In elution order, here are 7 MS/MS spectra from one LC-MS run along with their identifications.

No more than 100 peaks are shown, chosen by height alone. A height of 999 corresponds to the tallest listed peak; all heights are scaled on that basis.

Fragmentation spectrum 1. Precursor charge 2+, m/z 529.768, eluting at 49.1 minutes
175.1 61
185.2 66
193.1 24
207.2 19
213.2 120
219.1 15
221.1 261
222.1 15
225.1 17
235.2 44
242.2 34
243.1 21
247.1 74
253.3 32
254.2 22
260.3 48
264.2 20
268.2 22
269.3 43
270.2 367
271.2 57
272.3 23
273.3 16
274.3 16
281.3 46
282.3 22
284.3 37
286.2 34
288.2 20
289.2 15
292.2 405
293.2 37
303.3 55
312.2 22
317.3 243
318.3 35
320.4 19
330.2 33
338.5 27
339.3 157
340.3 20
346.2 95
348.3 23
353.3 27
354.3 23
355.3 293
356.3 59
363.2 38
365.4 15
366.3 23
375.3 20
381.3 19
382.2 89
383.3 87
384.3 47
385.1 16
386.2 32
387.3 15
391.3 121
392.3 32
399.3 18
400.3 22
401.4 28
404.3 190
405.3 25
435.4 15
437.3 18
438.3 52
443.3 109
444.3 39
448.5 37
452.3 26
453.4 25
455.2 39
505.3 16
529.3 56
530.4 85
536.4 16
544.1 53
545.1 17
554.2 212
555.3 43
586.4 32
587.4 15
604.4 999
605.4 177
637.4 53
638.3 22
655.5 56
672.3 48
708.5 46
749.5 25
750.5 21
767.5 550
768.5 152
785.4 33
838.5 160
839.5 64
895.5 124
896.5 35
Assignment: YGAYVTTQR (0.99)
Fragment matches: 175.1 y1, 193.1 a2, 221.1 b2, 264.2 a3, 286.2 y2-NH3, 292.2 b3, 303.3 y2, 386.2 y3-H2O, 404.3 y3, 405.3 y3 13C, 455.2 b4, 554.2 b5, 555.3 b5 13C, 586.4 y5-H2O, 604.4 y5, 605.4 y5 13C, 637.4 b6-H2O, 638.3 b6-H2O 13C, 655.5 b6, 749.5 y6-H2O, 767.5 y6, 768.5 y6 13C, 838.5 y7, 839.5 y7 13C, 895.5 y8, 896.5 y8 13C

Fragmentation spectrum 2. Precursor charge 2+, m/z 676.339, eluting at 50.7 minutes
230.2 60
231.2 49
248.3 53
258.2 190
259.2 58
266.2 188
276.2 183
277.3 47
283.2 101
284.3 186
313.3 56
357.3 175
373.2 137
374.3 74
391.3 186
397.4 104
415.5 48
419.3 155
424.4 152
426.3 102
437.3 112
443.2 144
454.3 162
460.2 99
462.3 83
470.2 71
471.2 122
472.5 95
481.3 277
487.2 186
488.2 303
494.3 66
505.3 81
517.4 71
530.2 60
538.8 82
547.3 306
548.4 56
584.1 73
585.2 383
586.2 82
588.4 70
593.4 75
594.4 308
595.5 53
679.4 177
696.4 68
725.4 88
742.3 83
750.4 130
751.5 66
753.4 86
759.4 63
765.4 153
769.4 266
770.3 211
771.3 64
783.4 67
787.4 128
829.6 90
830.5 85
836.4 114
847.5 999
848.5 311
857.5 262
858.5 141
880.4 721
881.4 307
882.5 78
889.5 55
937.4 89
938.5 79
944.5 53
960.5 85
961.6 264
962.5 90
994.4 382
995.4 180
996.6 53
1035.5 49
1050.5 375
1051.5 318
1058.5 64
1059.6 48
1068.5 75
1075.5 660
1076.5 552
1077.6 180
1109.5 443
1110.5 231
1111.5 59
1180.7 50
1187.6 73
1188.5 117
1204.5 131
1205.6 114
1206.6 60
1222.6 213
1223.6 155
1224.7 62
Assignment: QFDNPANPAIHK (0.99)
Fragment matches: 248.3 a2, 258.2 b2-H2O, 266.2 y2-H2O, 276.2 b2, 284.3 y2, 373.2 b3-H2O, 391.3 b3, 397.4 y3, 424.4 y8^2+, 481.3 y9^2+, 487.2 b4-H2O, 488.2 b4-NH3, 505.3 b4, 538.8 y10^2+, 547.3 y5-H2O, 585.2 b5-NH3, 586.2 b5-NH3 13C, 679.4 y6, 750.4 y7, 751.5 y7 13C, 759.4 a7, 769.4 b7-H2O, 787.4 b7, 847.5 y8, 848.5 y8 13C, 937.4 b9-H2O, 944.5 y9-NH3, 961.6 y9, 962.5 y9 13C, 1050.5 b10-H2O, 1051.5 b10-H2O 13C, 1058.5 y10-H2O, 1068.5 b10, 1076.5 y10, 1077.6 y10 13C, 1187.6 b11-H2O, 1188.5 b11-NH3

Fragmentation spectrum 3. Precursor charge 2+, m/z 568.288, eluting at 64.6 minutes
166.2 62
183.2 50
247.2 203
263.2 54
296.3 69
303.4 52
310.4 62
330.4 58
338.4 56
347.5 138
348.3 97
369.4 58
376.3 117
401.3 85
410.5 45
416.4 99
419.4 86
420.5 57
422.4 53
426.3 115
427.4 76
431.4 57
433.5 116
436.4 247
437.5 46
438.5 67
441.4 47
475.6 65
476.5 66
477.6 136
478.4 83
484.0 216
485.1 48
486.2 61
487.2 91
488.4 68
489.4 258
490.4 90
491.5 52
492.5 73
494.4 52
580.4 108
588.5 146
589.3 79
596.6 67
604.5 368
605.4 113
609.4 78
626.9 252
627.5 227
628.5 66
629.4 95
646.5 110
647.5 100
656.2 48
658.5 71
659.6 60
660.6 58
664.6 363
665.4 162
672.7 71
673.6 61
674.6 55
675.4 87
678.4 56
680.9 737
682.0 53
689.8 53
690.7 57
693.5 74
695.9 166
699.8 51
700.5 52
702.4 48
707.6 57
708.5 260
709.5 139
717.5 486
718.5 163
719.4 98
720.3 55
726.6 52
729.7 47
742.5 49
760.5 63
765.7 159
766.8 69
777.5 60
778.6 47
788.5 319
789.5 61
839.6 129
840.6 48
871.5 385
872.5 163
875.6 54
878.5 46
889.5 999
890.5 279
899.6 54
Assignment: VM[Oxidation]TALDINDK (0.99)
Fragment matches: 247.2 b2, 376.3 y3, 401.3 b4-H2O, 419.4 b4, 489.4 y4, 490.4 y4 13C, 604.5 y5, 605.4 y5 13C, 629.4 b6-H2O, 717.5 y6, 718.5 y6 13C, 742.5 b7-H2O, 760.5 b7, 788.5 y7, 789.5 y7 13C, 889.5 y8, 890.5 y8 13C

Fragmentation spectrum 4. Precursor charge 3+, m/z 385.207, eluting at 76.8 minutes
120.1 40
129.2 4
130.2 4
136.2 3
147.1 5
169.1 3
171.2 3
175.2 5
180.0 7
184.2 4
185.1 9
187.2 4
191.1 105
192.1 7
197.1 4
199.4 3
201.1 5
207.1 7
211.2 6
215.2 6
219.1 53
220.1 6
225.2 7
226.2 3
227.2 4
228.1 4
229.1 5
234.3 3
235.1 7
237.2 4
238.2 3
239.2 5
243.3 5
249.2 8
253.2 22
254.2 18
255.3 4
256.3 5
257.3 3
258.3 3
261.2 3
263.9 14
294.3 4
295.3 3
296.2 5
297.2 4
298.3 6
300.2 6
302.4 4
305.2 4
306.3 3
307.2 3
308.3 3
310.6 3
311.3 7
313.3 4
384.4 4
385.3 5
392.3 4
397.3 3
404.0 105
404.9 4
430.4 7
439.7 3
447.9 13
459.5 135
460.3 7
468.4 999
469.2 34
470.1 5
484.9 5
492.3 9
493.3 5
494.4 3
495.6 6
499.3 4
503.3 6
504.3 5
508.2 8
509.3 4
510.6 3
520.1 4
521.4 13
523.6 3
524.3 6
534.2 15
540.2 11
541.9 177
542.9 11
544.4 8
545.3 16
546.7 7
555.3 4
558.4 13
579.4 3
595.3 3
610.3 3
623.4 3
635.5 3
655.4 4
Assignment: AFEFDQLRK (0.90)
Fragment matches: 120.1 immonium F, 191.1 a2, 219.1 b2, 404.0 y6^2+, 459.5 y7-H2O^2+, 468.4 y7^2+, 541.9 y8^2+

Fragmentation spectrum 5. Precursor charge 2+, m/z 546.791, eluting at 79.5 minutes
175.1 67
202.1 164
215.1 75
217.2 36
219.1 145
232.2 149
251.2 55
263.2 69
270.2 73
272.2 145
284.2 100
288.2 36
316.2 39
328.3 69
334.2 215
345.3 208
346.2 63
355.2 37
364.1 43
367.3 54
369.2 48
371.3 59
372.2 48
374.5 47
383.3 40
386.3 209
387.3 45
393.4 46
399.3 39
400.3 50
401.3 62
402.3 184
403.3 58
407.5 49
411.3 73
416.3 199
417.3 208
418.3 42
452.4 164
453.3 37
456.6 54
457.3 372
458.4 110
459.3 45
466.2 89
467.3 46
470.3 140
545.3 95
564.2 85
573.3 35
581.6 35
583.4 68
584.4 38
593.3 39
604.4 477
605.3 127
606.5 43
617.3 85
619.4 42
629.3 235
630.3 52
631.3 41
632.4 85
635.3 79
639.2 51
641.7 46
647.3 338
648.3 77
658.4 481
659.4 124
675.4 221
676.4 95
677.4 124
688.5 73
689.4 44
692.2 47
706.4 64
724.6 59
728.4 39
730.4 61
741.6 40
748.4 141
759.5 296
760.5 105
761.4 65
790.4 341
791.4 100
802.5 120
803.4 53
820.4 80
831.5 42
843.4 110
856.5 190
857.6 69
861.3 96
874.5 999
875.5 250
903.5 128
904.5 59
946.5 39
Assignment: AM[Oxidation]DTLVTLGR (0.99)
Fragment matches: 175.1 y1, 215.1 y2-NH3, 219.1 b2, 232.2 y2, 316.2 b3-H2O, 334.2 b3, 345.3 y3, 417.3 b4-H2O, 418.3 b4-H2O 13C, 619.4 a6, 629.3 b6-H2O, 630.3 b6-H2O 13C, 647.3 b6, 648.3 b6 13C, 658.4 y6, 659.4 y6 13C, 730.4 b7-H2O, 741.6 y7-H2O, 748.4 b7, 759.5 y7, 760.5 y7 13C, 843.4 b8-H2O, 856.5 y8-H2O, 861.3 b8, 874.5 y8, 875.5 y8 13C

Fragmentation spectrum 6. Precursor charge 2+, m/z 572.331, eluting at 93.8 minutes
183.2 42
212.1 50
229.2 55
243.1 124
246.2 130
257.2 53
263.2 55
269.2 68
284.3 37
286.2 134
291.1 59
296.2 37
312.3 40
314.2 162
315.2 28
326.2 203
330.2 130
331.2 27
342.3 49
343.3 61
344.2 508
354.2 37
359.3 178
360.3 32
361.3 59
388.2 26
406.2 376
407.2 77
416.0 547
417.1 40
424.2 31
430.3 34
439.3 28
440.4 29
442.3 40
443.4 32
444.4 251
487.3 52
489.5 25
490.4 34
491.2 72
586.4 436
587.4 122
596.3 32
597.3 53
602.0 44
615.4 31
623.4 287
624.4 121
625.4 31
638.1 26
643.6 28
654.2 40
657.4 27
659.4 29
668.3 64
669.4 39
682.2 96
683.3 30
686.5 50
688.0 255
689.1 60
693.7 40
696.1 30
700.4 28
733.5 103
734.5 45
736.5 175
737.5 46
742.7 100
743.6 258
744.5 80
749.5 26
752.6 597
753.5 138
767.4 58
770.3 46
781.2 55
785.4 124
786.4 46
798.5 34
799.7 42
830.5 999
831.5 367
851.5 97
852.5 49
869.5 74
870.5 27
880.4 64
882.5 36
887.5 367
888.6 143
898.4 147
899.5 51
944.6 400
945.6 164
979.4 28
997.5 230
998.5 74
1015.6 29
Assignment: AGAGGPFGAVIVK (0.99)
Fragment matches: 246.2 y2, 257.2 b4, 286.2 a5, 296.2 b5-H2O, 314.2 b5, 342.3 y3-NH3, 359.3 y3, 360.3 y3 13C, 416.0 y8^2+, 444.4 y9^2+, 586.4 y6, 587.4 y6 13C, 597.3 b8-H2O, 615.4 b8, 668.3 b9-H2O, 686.5 b9, 733.5 y7, 734.5 y7 13C, 767.4 b10-H2O, 785.4 b10, 786.4 b10 13C, 830.5 y8, 831.5 y8 13C, 880.4 b11-H2O, 887.5 y9, 888.6 y9 13C, 898.4 b11, 899.5 b11 13C, 944.6 y10, 945.6 y10 13C, 997.5 b12, 1015.6 y11

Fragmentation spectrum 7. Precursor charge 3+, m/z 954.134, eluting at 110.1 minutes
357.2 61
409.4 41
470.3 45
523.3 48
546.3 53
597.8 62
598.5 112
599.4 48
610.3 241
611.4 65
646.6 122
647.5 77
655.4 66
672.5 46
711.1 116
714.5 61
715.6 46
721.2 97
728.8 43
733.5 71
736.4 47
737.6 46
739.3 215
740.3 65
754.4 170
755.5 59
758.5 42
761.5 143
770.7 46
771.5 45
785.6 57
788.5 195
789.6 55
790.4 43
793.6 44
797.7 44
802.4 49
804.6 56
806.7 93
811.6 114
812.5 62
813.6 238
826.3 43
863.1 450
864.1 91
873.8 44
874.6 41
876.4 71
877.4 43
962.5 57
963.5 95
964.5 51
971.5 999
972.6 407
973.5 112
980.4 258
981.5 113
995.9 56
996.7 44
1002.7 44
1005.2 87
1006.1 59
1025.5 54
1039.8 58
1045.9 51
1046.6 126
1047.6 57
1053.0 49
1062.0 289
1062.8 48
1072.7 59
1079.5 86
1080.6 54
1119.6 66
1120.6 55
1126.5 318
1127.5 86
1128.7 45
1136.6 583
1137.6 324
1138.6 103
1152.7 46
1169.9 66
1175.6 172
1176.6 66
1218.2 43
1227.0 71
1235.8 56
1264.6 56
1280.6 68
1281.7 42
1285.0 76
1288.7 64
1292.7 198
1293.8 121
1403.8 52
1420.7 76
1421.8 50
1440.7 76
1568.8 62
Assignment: SFVATHASGIPGSDIQGVGVQLESNDM[Oxidation]K (0.90)
Fragment matches: 409.4 y3, 523.3 y4, 610.3 y5, 611.4 y5 13C, 711.1 y13^2+, 714.5 b7, 721.2 b15^2+, 739.3 y6, 740.3 y6 13C, 813.6 b17^2+, 863.1 b18^2+, 962.5 y8-H2O, 963.5 y8-NH3, 964.5 y8-NH3 13C, 971.5 b10, 972.6 b10 13C, 980.4 y8, 981.5 y8 13C, 1005.2 b21^2+, 1062.0 b22^2+, 1079.5 y9, 1080.6 y9 13C, 1126.5 b23^2+, 1136.6 y10, 1137.6 y10 13C, 1235.8 y11, 1292.7 y12, 1293.8 y12 13C, 1420.7 y13, 1421.8 y13 13C, 1440.7 b15, 1568.8 b16

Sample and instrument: Recorded for this sample: organism: Bdellovibrio bacteriovorus; material: cells; extract: sucrose gradient top fraction (soluble cytosolic proteins); method: LTQ Orbitrap Velos, CID, 120 min stepped gradient. Cleaved with trypsin. Dissociation method: CID. Low-resolution MS/MS; allow 0.5 m/z on fragment masses.